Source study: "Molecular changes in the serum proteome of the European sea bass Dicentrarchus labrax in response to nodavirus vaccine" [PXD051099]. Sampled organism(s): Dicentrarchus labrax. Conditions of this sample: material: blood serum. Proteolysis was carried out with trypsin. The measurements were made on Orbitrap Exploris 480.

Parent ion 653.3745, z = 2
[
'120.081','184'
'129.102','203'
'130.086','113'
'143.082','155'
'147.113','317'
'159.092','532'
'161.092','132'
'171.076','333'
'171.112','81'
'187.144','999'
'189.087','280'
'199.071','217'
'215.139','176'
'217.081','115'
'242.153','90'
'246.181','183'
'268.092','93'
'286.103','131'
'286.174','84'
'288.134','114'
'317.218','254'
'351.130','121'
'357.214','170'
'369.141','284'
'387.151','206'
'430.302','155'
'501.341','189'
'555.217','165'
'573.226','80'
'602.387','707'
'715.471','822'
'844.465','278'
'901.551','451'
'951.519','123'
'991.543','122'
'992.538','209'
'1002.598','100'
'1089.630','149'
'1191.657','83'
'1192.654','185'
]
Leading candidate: LGAITASVFEGLK (prob. 0.90)
Modifications: none
Explained intensity: 16%
Backbone bonds with an ion: 5 of 12
Species: Dicentrarchus labrax
Order taken from the database: A3-I4, T5-E10, G11-L12
Peaks accounted for: F immonium (120.081) | y1-H2O+ (129.102) | y1-NH3+ (130.086) | y1+ (147.113) | b2+ (171.112) | y3+ (317.218) | y9+ (951.519) | y12+ (1192.654)
Further peaks fit a co-eluting peptide: ESSTWLTALAVK (2+, m/z 653.36): b2+ (217.081) | y2+ (246.181) | y4+ (430.302) | y5+ (501.341) | y6+ (602.387) | y7+ (715.471) | y8+ (901.551) | y9+ (1002.598) | y10+ (1089.630)